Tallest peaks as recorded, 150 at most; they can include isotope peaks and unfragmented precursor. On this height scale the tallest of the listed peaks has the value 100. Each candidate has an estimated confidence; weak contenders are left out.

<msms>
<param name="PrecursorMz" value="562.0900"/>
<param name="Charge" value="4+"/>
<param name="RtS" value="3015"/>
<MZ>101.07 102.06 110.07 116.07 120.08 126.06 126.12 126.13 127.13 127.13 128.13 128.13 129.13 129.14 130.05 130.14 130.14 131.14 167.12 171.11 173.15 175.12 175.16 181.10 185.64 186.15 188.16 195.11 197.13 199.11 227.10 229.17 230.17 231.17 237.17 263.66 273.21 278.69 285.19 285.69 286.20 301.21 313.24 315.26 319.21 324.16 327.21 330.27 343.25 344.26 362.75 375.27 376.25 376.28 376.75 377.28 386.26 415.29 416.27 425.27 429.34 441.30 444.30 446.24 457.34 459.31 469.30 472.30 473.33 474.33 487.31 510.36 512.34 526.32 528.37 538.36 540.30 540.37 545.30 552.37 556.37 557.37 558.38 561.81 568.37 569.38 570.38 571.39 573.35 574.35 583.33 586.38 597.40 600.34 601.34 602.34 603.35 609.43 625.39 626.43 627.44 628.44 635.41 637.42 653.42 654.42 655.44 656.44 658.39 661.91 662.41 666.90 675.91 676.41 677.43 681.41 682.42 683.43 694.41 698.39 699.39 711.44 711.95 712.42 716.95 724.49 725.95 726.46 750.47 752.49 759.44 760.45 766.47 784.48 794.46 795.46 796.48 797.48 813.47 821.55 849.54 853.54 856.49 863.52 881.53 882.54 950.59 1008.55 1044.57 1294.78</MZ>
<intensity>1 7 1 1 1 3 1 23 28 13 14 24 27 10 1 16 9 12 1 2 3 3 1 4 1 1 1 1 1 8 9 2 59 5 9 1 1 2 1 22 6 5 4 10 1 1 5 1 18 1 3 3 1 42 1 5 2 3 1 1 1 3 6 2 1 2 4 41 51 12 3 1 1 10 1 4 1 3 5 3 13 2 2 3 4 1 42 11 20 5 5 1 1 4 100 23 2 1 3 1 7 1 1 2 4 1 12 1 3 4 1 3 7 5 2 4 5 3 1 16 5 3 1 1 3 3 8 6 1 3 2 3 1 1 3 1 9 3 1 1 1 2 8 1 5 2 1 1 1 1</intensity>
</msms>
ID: [+229.1629]-IEEPPPTK[+229.1629]VPEPPK[+229.1629]
Match probability: 0.90
Runners-up: n/a
PTMs: a TMT 6/10/11-plex tag on the N-terminus, a TMT 6/10/11-plex tag on K8 and a TMT 6/10/11-plex tag on K14
Elemental formula: C96[13C]12H176N19[15N]3O28
Intensity explained: 83%
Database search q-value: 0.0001
Protein match: Titin (Ttn, A2ASS6)
Organism: Mus musculus
Assignments: E immonium = 102.06; reporter = 126.12; reporter = 126.13; reporter = 127.13; reporter = 127.13; reporter = 128.13; reporter = 128.13; reporter = 129.13; reporter = 129.14; reporter = 130.14; reporter = 130.14; reporter = 131.14; internal PP-CO = 167.12; internal PT-CO = 171.11; internal PT-H2O = 181.10; internal PP = 195.11; internal VP = 197.13; internal PT = 199.11; internal EP = 227.10; whole tag = 230.17; whole tag+i = 231.17; y2^2 = 237.17; y3^2 = 285.69; y3^2+i = 286.20; a1 = 315.26; internal EPP = 324.16; b1 = 343.25; b1+i = 344.26; y1 = 376.28; y1+i = 377.28; internal K[+229.1629]V-CO = 429.34; internal TK[+229.1629]-H2O = 441.30; a2 = 444.30; internal K[+229.1629]V = 457.34; internal TK[+229.1629] = 459.31; b2 = 472.30; y2 = 473.33; y2+i = 474.33; internal PTK[+229.1629]-H2O = 538.36; internal TK[+229.1629]V-H2O = 540.37; y3-H2O = 552.37; internal PTK[+229.1629] = 556.37; internal PTK[+229.1629]+i = 557.37; internal TK[+229.1629]V = 558.38; y3 = 570.38; y3+i = 571.39; a3 = 573.35; a3+i = 574.35; b3-H2O = 583.33; b3 = 601.34; b3+i = 602.34; b3+2i = 603.35; internal PPTK[+229.1629] = 653.42; internal PPTK[+229.1629]+i = 654.42; internal PTK[+229.1629]V = 655.44; internal PTK[+229.1629]V+i = 656.44; b8-H2O^2 = 666.90; b8^2 = 675.91; b8^2+i = 676.41; y8^2 = 677.43; y4-H2O = 681.41; internal K[+229.1629]VPE = 683.43; b4 = 698.39; b4+i = 699.39; y9-H2O^2 = 716.95; y9^2 = 725.95; y9^2+i = 726.46; internal PPPTK[+229.1629] = 750.47; internal PPTK[+229.1629]V = 752.49; y5 = 796.48; y5+i = 797.48; internal PPPTK[+229.1629]V = 849.54; internal PTK[+229.1629]VPE = 881.53; internal PTK[+229.1629]VPE+i = 882.54

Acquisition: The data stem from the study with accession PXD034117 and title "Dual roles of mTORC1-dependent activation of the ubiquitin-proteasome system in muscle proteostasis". Sample organism: Mus musculus. Protein cleavage by trypsin. Instrument of acquisition: Q Exactive HF.